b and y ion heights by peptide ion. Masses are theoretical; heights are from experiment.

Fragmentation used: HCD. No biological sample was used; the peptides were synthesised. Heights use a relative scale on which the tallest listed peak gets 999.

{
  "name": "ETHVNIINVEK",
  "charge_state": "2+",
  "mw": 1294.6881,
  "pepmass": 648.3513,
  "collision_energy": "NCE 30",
  "peak_mz": [147.113, 231.098, 276.155, 368.156, 375.224, 404.222, 461.243, 467.225, 489.267, 510.777, 533.306, 581.268, 583.830, 602.351, 694.352, 715.435, 807.436, 829.478, 921.479, 928.546, 1020.547, 1065.605, 1149.590],
  "height": [310, 20, 300, 549, 160, 30, 60, 210, 320, 20, 999, 170, 220, 260, 260, 130, 140, 789, 210, 509, 110, 80, 60],
  "annotation": ["y1", "b2", "y2", "b3", "y3", "b7^2", "b8^2", "b4", "y4", "b9^2", "y9^2", "b5", "y10^2", "y5", "b6", "y6", "b7", "y7", "b8", "y8", "b9", "y9", "b10"]
}

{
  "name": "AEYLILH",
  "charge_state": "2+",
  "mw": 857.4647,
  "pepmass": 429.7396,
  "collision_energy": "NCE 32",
  "peak_mz": [156.077, 201.087, 269.161, 329.700, 364.150, 382.245, 495.329, 658.392, 787.435],
  "height": [999, 360, 639, 10, 60, 250, 210, 180, 20],
  "annotation": ["y1", "b2", "y2", "y5^2", "b3", "y3", "y4", "y5", "y6"]
}

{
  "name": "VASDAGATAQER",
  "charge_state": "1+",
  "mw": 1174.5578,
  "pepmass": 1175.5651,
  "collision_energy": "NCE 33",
  "peak_mz": [171.113, 175.119, 304.162, 373.172, 432.220, 444.209, 501.230, 503.257, 572.267, 604.305, 673.315, 675.342, 732.363, 744.352, 803.401, 872.411, 918.428, 1001.453, 1005.460],
  "height": [10, 290, 40, 20, 30, 20, 40, 60, 40, 30, 40, 20, 40, 20, 999, 20, 30, 20, 20],
  "annotation": ["b2", "y1", "y2", "b4", "y3", "b5", "b6", "y4", "b7", "y5", "b8", "y6", "y7", "b9", "y8", "b10", "y9", "b11", "y10"]
}

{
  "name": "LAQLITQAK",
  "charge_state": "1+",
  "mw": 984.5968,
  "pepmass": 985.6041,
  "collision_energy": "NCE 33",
  "peak_mz": [185.128, 218.150, 313.187, 346.208, 426.271, 447.256, 539.355, 560.340, 640.403, 673.424, 768.461, 801.483, 839.499],
  "height": [40, 110, 999, 150, 669, 709, 170, 250, 130, 120, 60, 80, 80],
  "annotation": ["b2", "y2", "b3", "y3", "b4", "y4", "b5", "y5", "b6", "y6", "b7", "y7", "b8"]
}

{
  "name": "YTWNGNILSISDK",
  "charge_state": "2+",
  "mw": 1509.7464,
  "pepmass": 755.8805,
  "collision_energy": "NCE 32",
  "peak_mz": [147.113, 262.140, 265.118, 349.172, 462.256, 549.288, 565.241, 622.262, 623.825, 662.372, 775.456, 849.389, 889.499, 946.520, 1060.563, 1246.643, 1347.690],
  "height": [190, 180, 380, 779, 340, 959, 40, 30, 30, 809, 250, 30, 210, 979, 999, 519, 80],
  "annotation": ["y1", "y2", "b2", "y3", "y4", "y5", "b4", "b5", "y11^2", "y6", "y7", "b7", "y8", "y9", "y10", "y11", "y12"]
}

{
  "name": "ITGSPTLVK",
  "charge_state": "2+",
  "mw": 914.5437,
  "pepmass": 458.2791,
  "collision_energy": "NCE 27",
  "peak_mz": [147.113, 215.139, 246.181, 359.193, 359.265, 401.737, 456.245, 557.366, 644.398, 701.419, 802.467],
  "height": [30, 340, 30, 20, 20, 20, 40, 150, 50, 999, 799],
  "annotation": ["y1", "b2", "y2", "b4", "y3", "y8^2", "b5", "y5", "y6", "y7", "y8"]
}